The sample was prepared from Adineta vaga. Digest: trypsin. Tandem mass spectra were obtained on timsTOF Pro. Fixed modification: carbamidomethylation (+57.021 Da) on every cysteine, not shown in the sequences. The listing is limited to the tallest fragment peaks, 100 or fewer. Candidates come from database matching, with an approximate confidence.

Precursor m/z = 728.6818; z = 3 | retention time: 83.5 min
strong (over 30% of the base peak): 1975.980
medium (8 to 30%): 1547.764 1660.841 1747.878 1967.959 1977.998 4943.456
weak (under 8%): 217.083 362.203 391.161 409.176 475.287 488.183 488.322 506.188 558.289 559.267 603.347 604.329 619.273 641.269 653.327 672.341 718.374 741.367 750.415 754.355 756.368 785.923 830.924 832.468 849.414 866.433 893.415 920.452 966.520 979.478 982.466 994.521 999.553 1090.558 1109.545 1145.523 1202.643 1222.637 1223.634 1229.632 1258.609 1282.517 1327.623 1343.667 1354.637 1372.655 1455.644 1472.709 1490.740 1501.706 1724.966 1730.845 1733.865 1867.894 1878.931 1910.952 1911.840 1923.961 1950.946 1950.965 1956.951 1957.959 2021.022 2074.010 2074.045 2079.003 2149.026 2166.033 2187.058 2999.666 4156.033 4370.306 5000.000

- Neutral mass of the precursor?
  2183.024 Da, found by subtracting 1.00728 from the m/z and multiplying the difference by 3.

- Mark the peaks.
  488.322 y4
603.347 y5 +D
750.415 y6 +F
558.289 y9 2+ +DHL
1229.632 y10 +N
1343.667 y11 +N
672.341 y11 2+
1490.740 y12 +F
1547.764 y13 +G
1660.841 y14 +L
830.924 y14 2+
1747.878 y15 +S
1910.952 y16 +Y
1967.959 y17 +G
217.083 b2 +SE
1472.709 y12-H2O
1730.845 y15-NH3
1950.946 y17-NH3
2079.003 y18-H2O
506.188 b5-H2O
619.273 b6-H2O

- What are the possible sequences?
  1. SEGYSLGFNNDHLFDILSR - 99%

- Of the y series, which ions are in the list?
  y4, y5, y6, y9, y10, y11, y12, y13, y14, y15, y16 and y17.

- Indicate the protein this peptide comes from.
  Uncharacterized protein (VCS650_LOCUS3506, A0A813S2J4, Adineta steineri), residues 1386 to 1404 (not unique: other genes encoding it, 6).